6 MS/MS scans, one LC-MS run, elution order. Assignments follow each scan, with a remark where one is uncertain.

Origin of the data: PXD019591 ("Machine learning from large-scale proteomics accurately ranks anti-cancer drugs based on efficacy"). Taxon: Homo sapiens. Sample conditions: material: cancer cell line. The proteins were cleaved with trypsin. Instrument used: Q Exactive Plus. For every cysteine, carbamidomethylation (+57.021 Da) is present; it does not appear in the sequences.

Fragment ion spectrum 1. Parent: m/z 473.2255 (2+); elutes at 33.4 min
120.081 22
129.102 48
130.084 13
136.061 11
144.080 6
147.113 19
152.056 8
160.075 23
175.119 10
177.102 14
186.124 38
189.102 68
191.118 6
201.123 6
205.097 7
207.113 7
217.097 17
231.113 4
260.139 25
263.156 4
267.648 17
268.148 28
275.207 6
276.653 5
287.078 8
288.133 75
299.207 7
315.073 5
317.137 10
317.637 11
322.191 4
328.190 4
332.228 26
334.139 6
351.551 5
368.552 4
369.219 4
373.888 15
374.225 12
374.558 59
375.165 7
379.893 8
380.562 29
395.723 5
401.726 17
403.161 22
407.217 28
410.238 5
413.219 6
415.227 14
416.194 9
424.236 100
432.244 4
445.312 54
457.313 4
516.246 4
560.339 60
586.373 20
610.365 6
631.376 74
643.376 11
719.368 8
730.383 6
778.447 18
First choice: S[Phospho]FADIGKK [0.99]
Mass error: -0.4 ppm; Share of listed intensity explained: 52%
Peaks accounted for: 424.24 is p-H3PO4^2, 288.13 is b3-H3PO4, 631.38 is y6, 560.34 is y5, 445.31 is y4, 129.10 is y1-H2O, 186.12 is internal GK, 332.23 is y3, 120.08 is imm(F), 403.16 is b4-H3PO4, 147.11 is y1, 778.45 is y7, 217.10 is b2-H3PO4, 130.08 is y1-NH3, 287.08 is a2, 299.21 is internal IGK, 275.21 is y2, 334.14 is internal FAD, 315.07 is b2, 516.25 is b5-H3PO4

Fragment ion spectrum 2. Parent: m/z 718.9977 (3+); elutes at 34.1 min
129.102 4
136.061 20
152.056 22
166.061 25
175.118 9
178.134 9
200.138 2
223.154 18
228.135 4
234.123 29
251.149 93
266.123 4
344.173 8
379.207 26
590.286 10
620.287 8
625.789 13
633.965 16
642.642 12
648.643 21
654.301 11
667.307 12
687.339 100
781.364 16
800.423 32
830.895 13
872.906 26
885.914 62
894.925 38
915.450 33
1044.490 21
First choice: LHQVVETS[Phospho]HEDLPASQER [0.90] / LHQVVET[Phospho]SHEDLPASQER [0.10]
The site of the modification is ambiguous.
Mass error: -1.4 ppm; Share of listed intensity explained: 52%
Peaks accounted for for the leading candidate: 687.34 is y6, 251.15 is b2, 915.45 is y8, 800.42 is y7, 379.21 is b3, 1044.49 is y9, 223.15 is a2, 625.79 is y11-H3PO4^2, 590.29 is y5, 175.12 is y1, 344.17 is y6^2, 266.12 is internal HQ, 228.14 is internal QV, 200.14 is internal QV-CO

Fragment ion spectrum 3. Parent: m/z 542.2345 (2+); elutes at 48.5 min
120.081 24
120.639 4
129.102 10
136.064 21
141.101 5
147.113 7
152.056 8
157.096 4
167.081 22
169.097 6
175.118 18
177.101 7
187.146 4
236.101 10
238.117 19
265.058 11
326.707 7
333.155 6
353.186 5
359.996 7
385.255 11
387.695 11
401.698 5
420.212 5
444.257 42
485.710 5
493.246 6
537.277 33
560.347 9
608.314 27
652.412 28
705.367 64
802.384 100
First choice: S[Phospho]PS[Phospho]PAVPLR [0.95]
Mass error: -1.7 ppm; Share of listed intensity explained: 38%
Peaks accounted for: 802.38 is y7-NH3, 652.41 is y6, 167.08 is b2-H3PO4, 175.12 is y1, 265.06 is b2, 385.26 is y3, 326.71 is y6^2, 493.25 is p-H3PO4^2, 401.70 is y7-NH3^2

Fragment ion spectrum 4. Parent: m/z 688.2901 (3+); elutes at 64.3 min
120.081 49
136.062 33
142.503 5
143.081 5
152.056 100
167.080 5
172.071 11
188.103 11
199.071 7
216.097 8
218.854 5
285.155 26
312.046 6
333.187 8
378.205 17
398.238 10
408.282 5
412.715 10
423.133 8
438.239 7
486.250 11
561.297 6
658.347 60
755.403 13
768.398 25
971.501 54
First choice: NTENCDFLFS[Phospho]PPEVTGR [0.90]
Mass error: -0.9 ppm; Share of listed intensity explained: 41%
Peaks accounted for: 658.35 is y6, 120.08 is imm(F), 378.21 is y7^2, 755.40 is y7, 188.10 is a2, 486.25 is y9-H3PO4^2, 412.72 is y8-H3PO4^2, 216.10 is b2, 423.13 is internal CDF, 333.19 is y3, 199.07 is b2-NH3, 561.30 is y5

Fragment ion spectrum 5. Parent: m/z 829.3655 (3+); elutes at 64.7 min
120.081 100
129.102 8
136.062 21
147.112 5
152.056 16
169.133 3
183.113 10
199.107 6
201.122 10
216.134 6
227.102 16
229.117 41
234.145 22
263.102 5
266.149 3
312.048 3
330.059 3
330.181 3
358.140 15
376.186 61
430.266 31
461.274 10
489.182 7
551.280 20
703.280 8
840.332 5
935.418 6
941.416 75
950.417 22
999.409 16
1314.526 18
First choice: LDFLPEMMVDHCSLNSS[Phospho]PVSK [0.60] / LDFLPEMMVDHCSLNS[Phospho]SPVSK [0.15] / LDFLPEMMVDHCS[Phospho]LNSSPVSK [0.10]
The site of the modification is ambiguous.
Peaks accounted for for the leading candidate: 120.08 is imm(F), 376.19 is b3, 229.12 is b2, 430.27 is y4, 234.15 is y2, 950.42 is y17-H3PO4^2, 999.41 is y17^2, 227.10 is internal PE, 358.14 is internal PEM, 201.12 is a2, 129.10 is y1-H2O, 703.28 is internal PEMMVD, 489.18 is internal PEMM, 199.11 is internal PE-CO, 216.13 is y2-H2O, 147.11 is y1, 263.10 is internal DF

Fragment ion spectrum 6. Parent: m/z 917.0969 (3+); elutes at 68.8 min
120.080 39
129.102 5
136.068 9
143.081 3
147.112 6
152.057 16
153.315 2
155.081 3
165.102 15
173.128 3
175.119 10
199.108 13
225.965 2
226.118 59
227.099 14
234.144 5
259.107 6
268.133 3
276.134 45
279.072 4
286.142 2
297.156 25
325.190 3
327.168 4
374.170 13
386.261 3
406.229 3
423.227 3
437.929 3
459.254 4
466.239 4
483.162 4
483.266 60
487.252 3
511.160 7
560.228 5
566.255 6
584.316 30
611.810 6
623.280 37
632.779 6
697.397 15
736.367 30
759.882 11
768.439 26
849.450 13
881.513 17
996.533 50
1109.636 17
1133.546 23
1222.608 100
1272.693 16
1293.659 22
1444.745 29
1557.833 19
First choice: TPSYS[Phospho]ISSTLNPQAPEFILGCTASK [0.35] / TPSYSIS[Phospho]STLNPQAPEFILGCTASK [0.15] / TPS[Phospho]YSISSTLNPQAPEFILGCTASK [0.15] / TPSYSISS[Phospho]TLNPQAPEFILGCTASK [0.10]
The site of the modification is ambiguous.
Peaks accounted for for the leading candidate: 1222.61 is y11, 226.12 is internal PQ, 996.53 is y9, 120.08 is imm(F), 623.28 is y6, 736.37 is y7, 297.16 is internal PQA, 1133.55 is b11-H3PO4, 1293.66 is y12, 374.17 is internal PEF, 849.45 is y8, 199.11 is b2, 759.88 is y14^2, 611.81 is y11^2, 147.11 is y1, 566.26 is y5, 234.14 is y2, 129.10 is y1-H2O, 406.23 is y4, 487.25 is internal PEFI, 325.19 is internal LNP, 268.13 is b3-H2O, 286.14 is b3